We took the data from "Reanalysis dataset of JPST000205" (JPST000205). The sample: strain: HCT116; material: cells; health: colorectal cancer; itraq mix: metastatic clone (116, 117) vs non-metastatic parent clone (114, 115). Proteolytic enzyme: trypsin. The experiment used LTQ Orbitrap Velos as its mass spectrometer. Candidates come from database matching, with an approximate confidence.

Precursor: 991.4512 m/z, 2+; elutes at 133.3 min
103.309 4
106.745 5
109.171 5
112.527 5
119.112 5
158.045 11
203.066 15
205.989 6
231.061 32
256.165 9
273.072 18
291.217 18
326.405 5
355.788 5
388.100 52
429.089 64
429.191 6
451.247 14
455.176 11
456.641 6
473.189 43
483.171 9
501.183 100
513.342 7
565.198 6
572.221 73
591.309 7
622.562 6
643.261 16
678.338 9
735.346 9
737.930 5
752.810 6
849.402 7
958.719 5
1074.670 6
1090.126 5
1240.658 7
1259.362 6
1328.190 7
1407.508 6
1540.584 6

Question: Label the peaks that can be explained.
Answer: b4 501.183, b5 572.221, b3 388.100, a4 473.189, internal DD 231.061, b2 273.072, y1 291.217, b6 643.261, internal DD-CO 203.066, y2 451.247, b1 158.045, y5-CH4SO 678.338, internal IAA 256.165, b4-H2O 483.171, y4-CH4SO 591.309, y7-CH4SO 849.402

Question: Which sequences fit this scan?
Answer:
  [Acetyl]-DDDIAALVVDNGSGM[Oxidation]C[Carbamidomethyl]K[iTRAQ4plex], 99%

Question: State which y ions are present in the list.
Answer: y1 and y2.

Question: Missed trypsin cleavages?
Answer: No missed cleavages.